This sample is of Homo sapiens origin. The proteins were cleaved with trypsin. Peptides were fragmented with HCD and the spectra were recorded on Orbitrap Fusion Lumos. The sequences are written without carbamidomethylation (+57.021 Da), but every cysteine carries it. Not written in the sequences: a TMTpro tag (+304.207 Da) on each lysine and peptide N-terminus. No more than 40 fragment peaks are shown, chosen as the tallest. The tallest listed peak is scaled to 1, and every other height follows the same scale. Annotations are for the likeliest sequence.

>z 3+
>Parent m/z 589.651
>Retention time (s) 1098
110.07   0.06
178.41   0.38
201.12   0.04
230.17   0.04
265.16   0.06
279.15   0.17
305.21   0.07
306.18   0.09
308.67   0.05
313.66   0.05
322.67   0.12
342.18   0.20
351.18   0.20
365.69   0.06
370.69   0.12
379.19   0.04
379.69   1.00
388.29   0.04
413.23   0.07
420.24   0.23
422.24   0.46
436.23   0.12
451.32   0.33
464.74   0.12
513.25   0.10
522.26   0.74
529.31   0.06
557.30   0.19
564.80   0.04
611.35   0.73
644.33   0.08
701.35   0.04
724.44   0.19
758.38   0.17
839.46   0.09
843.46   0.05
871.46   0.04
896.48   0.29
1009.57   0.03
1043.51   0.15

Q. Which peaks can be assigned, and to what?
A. 451.32 y1 | 611.35 y2 | 306.18 y2^2+ | 724.44 y3 | 839.46 y4 | 896.48 y5 | 1009.57 y6 | 420.24 b1 | 557.30 b2 | 279.15 b2^2+ | 644.33 b3 | 322.67 b3^2+ | 701.35 b4 | 351.18 b4^2+ | 758.38 b5 | 379.69 b5^2+ | 871.46 b6 | 436.23 b6^2+ | 464.74 b7^2+ | 1043.51 b8 | 522.26 b8^2+ | 313.66 b3-H2O^2+ | 342.18 b4-H2O^2+ | 370.69 b5-H2O^2+ | 513.25 b8-H2O^2+ | 529.31 a2 | 843.46 a6 | 110.07 immonium H | 305.21 whole tag

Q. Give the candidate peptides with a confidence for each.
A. {"DHSGGIGDICK": "99%"}

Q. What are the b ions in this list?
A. b1, b2, b3, b4, b5, b6, b7 and b8.

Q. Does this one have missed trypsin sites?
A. Missed cleavages: none.

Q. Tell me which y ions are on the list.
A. y1, y2, y3, y4, y5 and y6.

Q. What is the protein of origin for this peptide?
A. Endoribonuclease LACTB2 (LACTB2, Q53H82), residues 81 to 91.